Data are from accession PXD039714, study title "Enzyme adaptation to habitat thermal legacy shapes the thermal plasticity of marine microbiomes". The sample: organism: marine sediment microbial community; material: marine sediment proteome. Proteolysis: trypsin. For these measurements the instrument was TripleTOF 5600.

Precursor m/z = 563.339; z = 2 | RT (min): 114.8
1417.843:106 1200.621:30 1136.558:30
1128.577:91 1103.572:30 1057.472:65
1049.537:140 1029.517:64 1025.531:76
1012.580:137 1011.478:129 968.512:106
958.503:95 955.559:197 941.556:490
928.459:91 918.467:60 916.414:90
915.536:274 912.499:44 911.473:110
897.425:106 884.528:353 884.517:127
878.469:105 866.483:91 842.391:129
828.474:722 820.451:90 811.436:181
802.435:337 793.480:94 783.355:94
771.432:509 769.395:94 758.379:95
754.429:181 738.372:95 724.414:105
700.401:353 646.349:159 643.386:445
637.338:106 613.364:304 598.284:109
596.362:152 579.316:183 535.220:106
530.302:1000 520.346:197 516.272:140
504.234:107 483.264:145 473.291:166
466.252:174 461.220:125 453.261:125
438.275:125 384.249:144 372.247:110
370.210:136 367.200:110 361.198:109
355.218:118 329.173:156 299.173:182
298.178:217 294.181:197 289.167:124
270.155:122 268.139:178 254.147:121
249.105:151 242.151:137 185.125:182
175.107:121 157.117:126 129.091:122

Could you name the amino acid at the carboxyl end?
Arginine, written R.

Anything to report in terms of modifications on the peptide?
Nope.

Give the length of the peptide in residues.
11 residues long.

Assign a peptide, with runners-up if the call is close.
LALGQLGALNR - near certain

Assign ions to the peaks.
  530.30 y5
  828.47 y8
  771.43 y7
  941.56 y9
  643.39 y6
  185.13 b2
  299.17 internal LGQ
  754.43 y7-NH3
  811.44 y8-NH3
  473.29 y4
  242.15 internal ALG
  1012.58 y10
  370.21 internal ALGQ
  289.17 y2

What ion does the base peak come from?
The ion observed at m/z 530.302 is y5. It represents the last 5 residues (GALNR), charge 1+.

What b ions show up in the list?
b2.

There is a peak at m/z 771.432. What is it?
m/z 771.432 represents y7, namely the last 7 residues (QLGALNR), charge 1+.

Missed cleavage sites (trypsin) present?
None were missed.